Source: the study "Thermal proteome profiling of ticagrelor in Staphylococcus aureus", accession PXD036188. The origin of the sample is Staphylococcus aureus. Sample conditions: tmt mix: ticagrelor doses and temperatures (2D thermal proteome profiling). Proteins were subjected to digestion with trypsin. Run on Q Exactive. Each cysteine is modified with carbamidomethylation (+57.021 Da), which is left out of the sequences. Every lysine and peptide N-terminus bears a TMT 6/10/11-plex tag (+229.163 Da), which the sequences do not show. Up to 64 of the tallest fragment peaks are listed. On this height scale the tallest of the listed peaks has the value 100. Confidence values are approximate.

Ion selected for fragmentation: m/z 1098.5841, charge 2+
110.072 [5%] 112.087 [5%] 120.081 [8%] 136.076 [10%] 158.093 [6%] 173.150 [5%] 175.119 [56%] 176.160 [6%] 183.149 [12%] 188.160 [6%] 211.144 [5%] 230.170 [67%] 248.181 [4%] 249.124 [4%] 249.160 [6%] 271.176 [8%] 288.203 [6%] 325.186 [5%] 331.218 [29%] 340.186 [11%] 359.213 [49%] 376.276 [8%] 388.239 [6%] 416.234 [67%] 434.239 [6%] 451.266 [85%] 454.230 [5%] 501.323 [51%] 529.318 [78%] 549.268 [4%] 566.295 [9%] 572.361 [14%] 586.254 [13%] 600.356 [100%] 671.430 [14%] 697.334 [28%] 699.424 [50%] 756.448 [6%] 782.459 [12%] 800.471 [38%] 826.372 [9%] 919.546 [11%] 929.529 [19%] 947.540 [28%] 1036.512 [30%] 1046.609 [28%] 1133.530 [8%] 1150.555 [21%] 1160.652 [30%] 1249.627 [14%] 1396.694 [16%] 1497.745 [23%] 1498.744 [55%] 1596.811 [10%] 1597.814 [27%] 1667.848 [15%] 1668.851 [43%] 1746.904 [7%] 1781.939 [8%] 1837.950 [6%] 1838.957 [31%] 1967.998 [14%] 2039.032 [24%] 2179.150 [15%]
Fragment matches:
y1 +R	175.119
y2 +I	288.203
y3 +Y	451.266
y4 +D	566.295
y5 +M	697.334
y6 +E	826.372
y8 +PI	1036.512
y9 +N	1150.555
y10 +V	1249.627
y11 +F	1396.694
y12 +T	1497.745
y13 +V	1596.811
y14 +A	1667.848
y16 +GI	1837.950
b1 +E	359.213
b2 +G	416.234
b3 +I	529.318
b4 +A	600.356
b5 +V	699.424
b6 +T	800.471
b7 +F	947.540
b8 +V	1046.609
b9 +N	1160.652
y1-NH3	158.093
y2-NH3	271.176
y3-NH3	434.239
y4-NH3	549.268
y9-NH3	1133.530
b6-H2O	782.459
b7-H2O	929.529
a1	331.218
a2	388.239
a3	501.323
a4	572.361
a5	671.430
a7	919.546
int(PI-CO)	183.149
int(PI)	211.144
int(TF)	249.124
int(NPI)	325.186
int(PIE)	340.186
int(NPIE)	454.230
int(PIEMD)	586.254
imm(R-NH3)	112.087
imm(F)	120.081
imm(Y)	136.076
tag ion	230.170
Candidate: EGIAVTFVNPIEMDYIR
Certainty: 99%
Competing matches: none
Modifications: only the fixed ones; Elemental formula: C97[13C]4H159N22[15N]O29S; Monoisotopic mass: 2195.1499 Da; Precursor error: +1.7 ppm; Share of listed intensity explained: 81%; Protein: DEAD-box ATP-dependent RNA helicase CshA (cshA, Q99SH6); Neutral mass: 2195.154 Da; Order taken from the database: P10-I11